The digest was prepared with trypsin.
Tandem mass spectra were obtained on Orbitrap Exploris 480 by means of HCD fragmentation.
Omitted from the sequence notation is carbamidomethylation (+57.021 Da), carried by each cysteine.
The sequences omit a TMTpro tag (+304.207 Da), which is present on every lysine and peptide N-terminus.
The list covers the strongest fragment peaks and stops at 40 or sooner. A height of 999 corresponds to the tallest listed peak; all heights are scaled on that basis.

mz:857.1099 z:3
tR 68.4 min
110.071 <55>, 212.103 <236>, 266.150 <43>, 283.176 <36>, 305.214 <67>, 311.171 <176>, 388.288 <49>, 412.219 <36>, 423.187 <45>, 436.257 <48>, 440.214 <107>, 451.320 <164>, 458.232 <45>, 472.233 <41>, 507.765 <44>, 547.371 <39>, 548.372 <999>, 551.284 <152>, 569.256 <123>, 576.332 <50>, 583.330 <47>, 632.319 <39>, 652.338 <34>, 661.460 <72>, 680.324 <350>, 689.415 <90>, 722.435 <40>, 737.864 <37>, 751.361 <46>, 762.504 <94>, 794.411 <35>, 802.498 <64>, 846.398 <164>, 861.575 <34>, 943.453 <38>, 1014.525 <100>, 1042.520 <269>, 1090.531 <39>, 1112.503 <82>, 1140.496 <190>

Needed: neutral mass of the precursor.
First m/z − 1.00728, then × 3: 2568.308 Da.

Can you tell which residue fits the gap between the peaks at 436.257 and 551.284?
The two peaks differ by 115.027; this matches aspartate (D), residue mass 115.027.

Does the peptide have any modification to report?
Yes, it carries phosphorylation on S5.

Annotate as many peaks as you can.
451.320 -> y1 +K; 548.372 -> y2 +P; 661.460 -> y3 +L; 762.504 -> y4 +T; 861.575 -> y5 +V; 436.257 -> b1 +M; 551.284 -> b2 +D; 680.324 -> b3 +E; 1140.496 -> b7; 846.398 -> b5-H3PO4; 943.453 -> b6-H3PO4; 1042.520 -> b7-H3PO4; 1112.503 -> a7; 212.103 -> int. PN; 311.171 -> int. VPN; 440.214 -> int. PNVE; 569.256 -> int. PNVEE; 305.214 -> whole tag

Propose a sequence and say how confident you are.
  MDEPS(ph)PVPNVEEVTLPK [99%]

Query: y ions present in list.
y1, y2, y3, y4 and y5.

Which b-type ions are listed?
b1, b2, b3 and b7.

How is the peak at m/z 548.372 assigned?
The ion y2 gives the peak at m/z 548.372; it corresponds to the last 2 residues (PK), charge 1+.